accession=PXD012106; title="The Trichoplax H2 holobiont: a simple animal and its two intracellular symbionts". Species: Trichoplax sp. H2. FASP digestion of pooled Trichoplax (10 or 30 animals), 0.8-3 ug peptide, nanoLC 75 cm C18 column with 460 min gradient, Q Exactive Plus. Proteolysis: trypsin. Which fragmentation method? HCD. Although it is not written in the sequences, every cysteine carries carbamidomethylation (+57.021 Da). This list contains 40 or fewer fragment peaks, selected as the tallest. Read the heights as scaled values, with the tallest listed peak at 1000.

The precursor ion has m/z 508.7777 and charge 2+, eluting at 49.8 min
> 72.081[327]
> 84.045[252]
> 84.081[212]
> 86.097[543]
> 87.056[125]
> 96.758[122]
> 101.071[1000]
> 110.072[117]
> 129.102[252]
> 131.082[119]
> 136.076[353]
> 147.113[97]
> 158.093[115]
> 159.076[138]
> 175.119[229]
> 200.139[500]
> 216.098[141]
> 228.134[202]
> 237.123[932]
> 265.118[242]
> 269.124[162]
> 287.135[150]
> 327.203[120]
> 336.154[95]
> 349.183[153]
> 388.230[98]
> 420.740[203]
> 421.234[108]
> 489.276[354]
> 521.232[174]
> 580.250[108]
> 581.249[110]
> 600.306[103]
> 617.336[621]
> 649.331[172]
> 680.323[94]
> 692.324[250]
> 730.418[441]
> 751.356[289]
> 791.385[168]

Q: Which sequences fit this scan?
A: ASQLQTNVR 99%

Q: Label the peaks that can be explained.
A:
72.08	imm(V)
84.05	imm(Q-NH3)
86.10	imm(L/I)
87.06	imm(N)
101.07	imm(Q)
131.08	a2
158.09	y1-NH3
159.08	b2
175.12	y1
269.12	b3-H2O
287.14	b3
388.23	y3
420.74	y7-H2O++
489.28	y4
600.31	y5-NH3
617.34	y5
730.42	y6